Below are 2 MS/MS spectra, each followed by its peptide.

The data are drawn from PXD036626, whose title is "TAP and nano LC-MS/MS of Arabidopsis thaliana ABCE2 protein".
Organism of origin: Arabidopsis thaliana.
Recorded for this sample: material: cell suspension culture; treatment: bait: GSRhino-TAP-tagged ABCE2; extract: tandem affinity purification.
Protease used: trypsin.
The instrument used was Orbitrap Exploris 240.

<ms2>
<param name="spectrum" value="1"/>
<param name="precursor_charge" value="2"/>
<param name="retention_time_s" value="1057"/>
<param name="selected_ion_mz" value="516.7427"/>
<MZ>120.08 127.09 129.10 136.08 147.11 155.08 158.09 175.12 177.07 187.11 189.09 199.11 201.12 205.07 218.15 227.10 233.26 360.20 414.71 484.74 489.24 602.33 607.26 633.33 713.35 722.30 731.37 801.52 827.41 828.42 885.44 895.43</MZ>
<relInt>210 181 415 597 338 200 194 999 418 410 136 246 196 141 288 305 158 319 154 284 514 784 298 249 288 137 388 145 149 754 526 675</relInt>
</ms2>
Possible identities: {"M(ox)GPELENAR": "confident, 99%"}
Assigned peaks: [(127.09, "int GP-CO"), (155.08, "int GP"), (158.09, "y1-NH3"), (175.12, "y1"), (177.07, "a2"), (199.11, "int PE-CO"), (205.07, "b2"), (227.10, "int PE"), (360.20, "y3"), (414.71, "y7 2+"), (484.74, "precursor-CH4SO 2+"), (489.24, "y4"), (602.33, "y5"), (713.35, "y6-H2O"), (731.37, "y6"), (828.42, "y7"), (885.44, "y8")]

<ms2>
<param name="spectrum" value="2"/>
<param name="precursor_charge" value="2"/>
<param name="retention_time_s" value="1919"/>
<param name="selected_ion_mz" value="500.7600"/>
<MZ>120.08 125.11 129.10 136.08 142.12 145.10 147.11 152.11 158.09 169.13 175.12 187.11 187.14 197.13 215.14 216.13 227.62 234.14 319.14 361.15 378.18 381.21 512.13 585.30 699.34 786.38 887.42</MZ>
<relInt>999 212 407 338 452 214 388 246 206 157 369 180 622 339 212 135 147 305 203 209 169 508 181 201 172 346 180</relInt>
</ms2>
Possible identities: {"LTSNGFFSK": "confident, 99%"}
Assigned peaks: [(120.08, "imm(F)"), (129.10, "y1-H2O"), (147.11, "y1"), (187.14, "a2"), (197.13, "b2-H2O"), (215.14, "b2"), (216.13, "y2-H2O"), (234.14, "y2"), (381.21, "y3"), (585.30, "y5"), (699.34, "y6"), (786.38, "y7"), (887.42, "y8")]